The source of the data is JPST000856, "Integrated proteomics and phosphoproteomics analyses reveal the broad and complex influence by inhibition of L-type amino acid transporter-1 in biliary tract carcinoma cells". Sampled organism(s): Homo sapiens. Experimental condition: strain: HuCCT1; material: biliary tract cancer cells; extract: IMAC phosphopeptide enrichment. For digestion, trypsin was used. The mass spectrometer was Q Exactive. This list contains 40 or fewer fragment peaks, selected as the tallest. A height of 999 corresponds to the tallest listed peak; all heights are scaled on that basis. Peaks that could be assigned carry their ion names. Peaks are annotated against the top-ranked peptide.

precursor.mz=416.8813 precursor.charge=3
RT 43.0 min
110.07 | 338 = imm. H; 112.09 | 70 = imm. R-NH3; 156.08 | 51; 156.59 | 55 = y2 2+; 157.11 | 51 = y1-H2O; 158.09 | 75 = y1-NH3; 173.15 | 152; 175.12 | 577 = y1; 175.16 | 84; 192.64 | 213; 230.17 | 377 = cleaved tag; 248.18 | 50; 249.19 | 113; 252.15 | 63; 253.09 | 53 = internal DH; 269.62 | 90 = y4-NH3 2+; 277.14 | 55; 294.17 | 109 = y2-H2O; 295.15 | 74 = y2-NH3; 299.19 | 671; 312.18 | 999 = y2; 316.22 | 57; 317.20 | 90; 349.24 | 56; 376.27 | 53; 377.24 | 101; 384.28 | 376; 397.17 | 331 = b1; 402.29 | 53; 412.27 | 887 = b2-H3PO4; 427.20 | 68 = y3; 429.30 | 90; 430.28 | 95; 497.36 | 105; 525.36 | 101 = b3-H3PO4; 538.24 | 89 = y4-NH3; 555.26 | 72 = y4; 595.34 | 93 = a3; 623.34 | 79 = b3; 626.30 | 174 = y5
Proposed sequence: [TMT6plex]-S[Phospho]LIAQDHR - 99%
Monoisotopic mass: 1247.6226 Da | Precursor error: -0.5 ppm | Matched intensity: 65% | Cleavages seen: 6 of 7 | Measured neutral mass: 1247.622 Da